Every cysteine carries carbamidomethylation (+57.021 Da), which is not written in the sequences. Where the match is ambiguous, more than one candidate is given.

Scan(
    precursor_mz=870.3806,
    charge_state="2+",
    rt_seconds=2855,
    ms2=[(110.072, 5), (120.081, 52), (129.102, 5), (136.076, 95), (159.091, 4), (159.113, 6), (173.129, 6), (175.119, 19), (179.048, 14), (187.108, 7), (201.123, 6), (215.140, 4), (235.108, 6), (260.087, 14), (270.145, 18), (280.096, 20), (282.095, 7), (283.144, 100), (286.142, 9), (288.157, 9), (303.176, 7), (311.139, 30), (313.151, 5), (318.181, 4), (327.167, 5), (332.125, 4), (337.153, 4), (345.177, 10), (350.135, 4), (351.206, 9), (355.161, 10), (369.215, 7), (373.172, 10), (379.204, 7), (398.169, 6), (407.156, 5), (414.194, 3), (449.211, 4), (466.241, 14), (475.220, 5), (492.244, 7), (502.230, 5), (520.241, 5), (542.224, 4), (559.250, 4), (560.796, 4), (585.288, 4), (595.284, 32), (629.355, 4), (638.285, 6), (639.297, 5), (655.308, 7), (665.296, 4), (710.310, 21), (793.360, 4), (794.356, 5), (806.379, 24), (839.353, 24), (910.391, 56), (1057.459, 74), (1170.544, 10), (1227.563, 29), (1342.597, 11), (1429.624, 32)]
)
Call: YFSDGLFAEDEYQR
Estimated probability: 99%
Elemental formula: C79H106N18O27; Theoretical neutral mass: 1738.7475 Da; Cleavages seen: 12 of 13; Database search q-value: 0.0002; From protein: RNA polymerase-associated protein RTF1 (RTF1, P53064); Location: 327-340; Taxon: Saccharomyces cerevisiae; Neutral mass: 1738.747 Da; Residues the ladder does not order: Y1-F2
Labelled peaks:
120.081 → imm(F)
136.076 → imm(Y)
175.119 → y1
235.108 → internal FS
260.087 → internal SDG
283.144 → a2
286.142 → internal DGL
303.176 → y2
311.139 → b2
318.181 → internal GLF
332.125 → internal FSD-H2O
350.135 → internal FSD
373.172 → internal SDGL
398.169 → b3
407.156 → internal FSDG
449.211 → y3-NH3
466.241 → y3
595.284 → y4
665.296 → b6-H2O
710.310 → y5
839.353 → y6
910.391 → y7
1057.459 → y8
1170.544 → y9
1227.563 → y10
1342.597 → y11
1429.624 → y12

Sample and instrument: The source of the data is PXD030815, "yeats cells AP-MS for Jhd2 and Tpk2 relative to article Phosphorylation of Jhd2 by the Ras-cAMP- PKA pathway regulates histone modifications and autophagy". In terms of species, the sample is from Saccharomyces cerevisiae. The study asks how glucose availability, via the Ras-cAMP-PKA pathway, regulates histone H3K4 trimethylation through phosphorylation of the demethylase Jhd2 by the PKA subunit Tpk2. Affinity purification-mass spectrometry of tagged Jhd2 and Tpk2 from yeast was used to find interacting proteins and to map Jhd2 phosphorylation sites (S321, S340). Proteins were subjected to digestion with trypsin. The mass spectrometer used was Q Exactive HF, with HCD as the fragmentation method.